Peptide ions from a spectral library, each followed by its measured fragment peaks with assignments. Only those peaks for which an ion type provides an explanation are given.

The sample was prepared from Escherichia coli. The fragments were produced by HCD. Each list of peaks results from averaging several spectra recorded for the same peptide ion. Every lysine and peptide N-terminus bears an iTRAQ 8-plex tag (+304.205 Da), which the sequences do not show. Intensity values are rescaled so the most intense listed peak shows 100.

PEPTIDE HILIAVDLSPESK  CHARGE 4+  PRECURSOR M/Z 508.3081
102.056 10 imm. E
110.072 48 imm. H
185.130 11 int. IA
199.109 48 int. PE-CO
199.182 9 int. IL-CO
201.125 15 int. LS
221.639 34 b1++
227.104 36 int. PE
227.177 10 int. IL
278.181 69 b2++
286.142 11 int. AVD
305.211 26 intact tag
314.136 8 int. SPE
334.724 100 b3++
373.722 10 y4-H2O++
382.727 33 y4++
391.266 59 b4++
414.277 11 a1
426.786 56 b5++
442.272 65 b1
451.318 62 y1
533.834 38 b7++
538.351 62 y2
555.357 30 b2
649.383 13 y3-H2O
667.393 24 y3
668.445 28 b3
764.449 19 y4
781.526 12 b4
852.566 12 b5
1066.663 14 b7
Chance of being right: 0.99

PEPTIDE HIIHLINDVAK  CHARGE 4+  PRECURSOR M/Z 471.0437
110.072 100 imm. H
221.640 9 b1++
305.212 56 intact tag
364.235 9 int. IIH
403.255 59 b4++
420.919 8 b8+++
442.273 25 b1
451.319 59 y1
459.797 26 b5++
522.357 51 y2
630.876 12 b8++
631.379 13 b8++ 13C
Chance of being right: 0.99

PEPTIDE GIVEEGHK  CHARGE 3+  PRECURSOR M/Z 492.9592
102.056 24 imm. E
110.072 100 imm. H
167.094 11 int. GH-CO
195.089 9 int. GH
229.120 5 int. VE
294.692 27 y2++
305.212 12 intact tag
362.233 43 b1
378.720 4 y4-H2O++
387.725 4 y4++
447.323 19 a2
451.318 52 y1
475.318 49 b2
574.388 19 b3
588.378 6 y2
645.400 9 y3
675.437 3 a4
703.431 14 b4
774.442 3 y4
832.474 6 b5
889.494 8 b6
Chance of being right: 0.99

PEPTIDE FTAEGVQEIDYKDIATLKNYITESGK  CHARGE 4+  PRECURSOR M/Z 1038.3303
101.072 36 imm. Q
102.056 16 imm. E
136.077 55 imm. Y
258.112 22 int. AEG
305.212 92 intact tag
424.285 22 a1
451.320 80 y1
452.280 100 b1
508.343 35 y2
553.334 25 b2
595.375 51 y3
624.373 31 b3
724.419 23 y4
753.413 43 b4
810.431 37 b5
824.482 20 y9++
825.465 84 y5
881.517 21 a6
909.507 46 b6
919.542 25 y16+++
938.555 25 y6
1053.061 25 b13++
1101.615 16 y7
1166.602 29 b8
1215.650 26 y8
1394.716 41 b10
Chance of being right: 0.99

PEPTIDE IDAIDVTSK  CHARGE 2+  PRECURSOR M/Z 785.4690
300.157 7 int. DAI
305.210 72 intact tag
390.299 23 a1
418.295 100 b1
451.316 61 y1
533.322 92 b2
538.348 20 y2
639.395 20 y3
717.441 22 b4
738.467 23 y4
832.470 55 b5
853.491 21 y5
931.539 22 b6
1037.611 20 y7
Chance of being right: 0.99